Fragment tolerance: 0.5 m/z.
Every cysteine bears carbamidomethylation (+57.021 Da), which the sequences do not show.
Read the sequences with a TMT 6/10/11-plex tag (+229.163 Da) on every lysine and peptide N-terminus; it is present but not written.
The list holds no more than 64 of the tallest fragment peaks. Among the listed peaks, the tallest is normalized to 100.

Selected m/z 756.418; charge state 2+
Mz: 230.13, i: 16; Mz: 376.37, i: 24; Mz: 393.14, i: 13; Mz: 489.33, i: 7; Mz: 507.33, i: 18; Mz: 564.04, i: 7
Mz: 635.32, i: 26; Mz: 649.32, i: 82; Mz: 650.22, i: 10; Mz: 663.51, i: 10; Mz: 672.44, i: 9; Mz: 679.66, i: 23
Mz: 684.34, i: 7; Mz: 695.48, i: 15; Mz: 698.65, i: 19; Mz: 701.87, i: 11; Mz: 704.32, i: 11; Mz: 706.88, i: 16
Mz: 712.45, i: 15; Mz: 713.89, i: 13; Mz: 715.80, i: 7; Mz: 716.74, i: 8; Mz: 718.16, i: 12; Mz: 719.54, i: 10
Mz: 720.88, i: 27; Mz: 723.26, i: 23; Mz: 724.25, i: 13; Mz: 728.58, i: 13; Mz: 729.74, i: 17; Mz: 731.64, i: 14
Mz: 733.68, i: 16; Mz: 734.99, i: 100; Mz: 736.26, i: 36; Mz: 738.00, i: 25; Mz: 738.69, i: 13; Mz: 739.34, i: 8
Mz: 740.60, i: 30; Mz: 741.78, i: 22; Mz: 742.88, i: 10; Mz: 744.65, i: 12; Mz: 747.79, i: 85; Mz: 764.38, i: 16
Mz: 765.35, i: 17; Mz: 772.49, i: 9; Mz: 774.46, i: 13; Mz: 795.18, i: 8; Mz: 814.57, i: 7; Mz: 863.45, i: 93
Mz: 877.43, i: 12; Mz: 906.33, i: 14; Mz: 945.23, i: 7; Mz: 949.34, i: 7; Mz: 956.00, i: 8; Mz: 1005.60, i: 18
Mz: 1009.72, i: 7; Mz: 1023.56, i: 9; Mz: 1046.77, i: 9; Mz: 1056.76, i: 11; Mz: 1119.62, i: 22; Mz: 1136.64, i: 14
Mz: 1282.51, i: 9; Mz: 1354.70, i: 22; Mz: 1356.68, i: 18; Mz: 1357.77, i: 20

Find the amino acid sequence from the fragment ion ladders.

For precursor m/z 756.418 and charge 2+: neutral mass 1510.821 Da.

y series, reading in from the C-terminus, initial value water plus a proton (19.018):
y1 376.37: +357.35 = K(+229.16)
y3 649.32: +272.95 = a gap that may be C(+57.02) + L/I, or S + W (this step gives no order)
y4 764.38: +115.06 = D
y5 877.43: +113.05 = L/I
y 1005.60: +128.17 = a gap that may be Q, or A + G (this step gives no order)
y 1119.62: +114.02 = N
From the last y ion to the whole peptide (MH+): 392.21 = Y with the terminal +229.16

b ladder, starting at 1.007 for a proton, read from the N-terminus:
b1 393.14: +392.13 = Y with the terminal +229.16
b2 507.33: +114.19 = N
b 635.32: +127.99 = a gap that may be Q, or A + G (this step gives no order)
b 863.45: +228.13 = a gap that may be D + L/I, or E + V, or M + P, or N + N (this step gives no order)
b 1023.56: +160.11 = C(+57.02)
b 1136.64: +113.08 = L/I
Mass difference, last b ion to MH+ minus H2O: 357.18 = K(+229.16)

Putting the steps together: YN{127.99}LDCLK. This is not a full sequence. Any L could be I.

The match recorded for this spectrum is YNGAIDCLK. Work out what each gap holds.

127.99: GA, 128.059 by calculation
Whole peptide: calculated 1510.822 Da, measured 1510.821.

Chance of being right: 0.99
Fragment annotation:
376.37,y1
393.14,b1
507.33,b2
635.32,b4
649.32,y3
650.22,y3 iso1
747.79,precursor-H2O(2+)
764.38,y4
863.45,b6
877.43,y5
1005.60,y7
1023.56,b7
1119.62,y8
1136.64,b8